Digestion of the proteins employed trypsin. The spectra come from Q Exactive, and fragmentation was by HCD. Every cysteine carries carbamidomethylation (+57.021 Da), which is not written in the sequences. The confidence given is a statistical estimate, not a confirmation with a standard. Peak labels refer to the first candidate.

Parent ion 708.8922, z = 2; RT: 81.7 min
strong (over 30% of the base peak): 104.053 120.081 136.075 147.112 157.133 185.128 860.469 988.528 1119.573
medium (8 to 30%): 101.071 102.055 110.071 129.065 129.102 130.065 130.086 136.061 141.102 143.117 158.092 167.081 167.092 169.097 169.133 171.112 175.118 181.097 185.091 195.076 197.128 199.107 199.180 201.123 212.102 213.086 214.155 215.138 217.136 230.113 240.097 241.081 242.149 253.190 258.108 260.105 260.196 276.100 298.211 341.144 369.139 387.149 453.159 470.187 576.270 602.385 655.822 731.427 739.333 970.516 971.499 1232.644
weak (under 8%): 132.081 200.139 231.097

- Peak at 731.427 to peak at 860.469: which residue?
  A residue mass of 129.043, that of glutamate (E), matches the observed gap of 129.042.

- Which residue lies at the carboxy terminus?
  K, that is, lysine.

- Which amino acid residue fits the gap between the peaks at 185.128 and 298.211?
  Measured gap 113.083 versus residue mass 113.084: a match to leucine or isoleucine (L/I).

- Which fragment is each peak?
  185.128,b2
157.133,a2
147.112,y1
104.053,Imm-M
860.469,y7
988.528,y8
1119.573,y9
129.102,y1-H2O
298.211,b3
130.086,y1-NH3
230.113,internal-TQ
260.105,internal-MQ
101.071,Imm-Q
213.086,internal-ET-H2O
731.427,y6
260.196,y2
212.102,internal-TQ-H2O
258.108,internal-QE
102.055,Imm-E
240.097,internal-QE-H2O
602.385,y5
1232.644,y10
971.499,y8-NH3
242.149,internal-QL
970.516,y8-H2O
214.155,internal-QL-CO
387.149,internal-QEE
369.139,internal-QEE-H2O
231.097,internal-ET

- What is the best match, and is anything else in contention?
  LALMQEETQLIK
ID confidence: very strong

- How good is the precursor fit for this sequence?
  Calculated m/z: 708.8920; error: +0.3 ppm.

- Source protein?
  BMA-ABCF-1 (Bma-abcf-1, A0A0I9R2V6), residues 178 to 189.